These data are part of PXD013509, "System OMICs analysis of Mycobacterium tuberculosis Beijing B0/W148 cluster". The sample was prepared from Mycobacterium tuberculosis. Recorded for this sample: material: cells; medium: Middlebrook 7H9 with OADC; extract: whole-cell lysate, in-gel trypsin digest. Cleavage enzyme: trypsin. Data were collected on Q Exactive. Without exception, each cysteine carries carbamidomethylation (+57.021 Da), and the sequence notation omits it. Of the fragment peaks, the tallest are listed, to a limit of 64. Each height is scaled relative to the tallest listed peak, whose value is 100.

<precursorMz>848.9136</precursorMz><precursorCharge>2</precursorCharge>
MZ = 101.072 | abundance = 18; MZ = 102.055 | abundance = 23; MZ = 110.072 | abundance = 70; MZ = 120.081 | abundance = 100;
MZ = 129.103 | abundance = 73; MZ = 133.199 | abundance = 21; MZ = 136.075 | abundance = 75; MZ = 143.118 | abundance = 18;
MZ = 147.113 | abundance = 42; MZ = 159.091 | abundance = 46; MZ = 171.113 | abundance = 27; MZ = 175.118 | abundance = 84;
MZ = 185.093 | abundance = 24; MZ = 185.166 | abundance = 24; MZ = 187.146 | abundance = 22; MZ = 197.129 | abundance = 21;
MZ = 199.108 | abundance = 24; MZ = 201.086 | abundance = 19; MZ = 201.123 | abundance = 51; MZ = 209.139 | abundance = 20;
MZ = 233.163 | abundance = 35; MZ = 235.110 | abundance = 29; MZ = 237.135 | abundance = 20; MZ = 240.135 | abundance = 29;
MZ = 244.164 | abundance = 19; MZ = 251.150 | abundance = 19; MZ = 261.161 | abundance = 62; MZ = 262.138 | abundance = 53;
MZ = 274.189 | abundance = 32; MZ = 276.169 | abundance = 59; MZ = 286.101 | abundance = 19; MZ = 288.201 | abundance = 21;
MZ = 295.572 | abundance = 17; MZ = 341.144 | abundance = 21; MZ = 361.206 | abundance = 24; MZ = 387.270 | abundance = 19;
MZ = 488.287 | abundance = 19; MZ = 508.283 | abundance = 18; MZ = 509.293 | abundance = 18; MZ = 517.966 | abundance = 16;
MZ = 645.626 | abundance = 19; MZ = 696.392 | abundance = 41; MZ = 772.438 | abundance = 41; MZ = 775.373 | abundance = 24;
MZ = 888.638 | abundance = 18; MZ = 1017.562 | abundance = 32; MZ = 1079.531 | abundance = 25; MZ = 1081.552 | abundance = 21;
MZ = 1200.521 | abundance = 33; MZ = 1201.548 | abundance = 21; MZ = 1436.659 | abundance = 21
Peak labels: 147.11 is y1 | 262.14 is y2 | 361.21 is y3 | 508.28 is y4 | 1200.52 is y10 | 1436.66 is y12 | 775.37 is y13^2 | 261.16 is b2 | 129.10 is y1-H2O | 233.16 is a2 | 110.07 is Imm-H | 120.08 is Imm-F | 136.08 is Imm-Y
Proposed peptide: FIVHADIYDDFVDK
Estimated probability: 99%
Runners-up: -
Formula: C80H113N17O24 | Calculated mass: 1695.8144 Da | Error: -1.1 ppm | Matched intensity: 38% | Backbone bonds with an ion: 7 of 13 | Protein match: Succinate-semialdehyde dehydrogenase [NADP(+)] 1 (gabD1, P9WNX9) | Residues: 271-284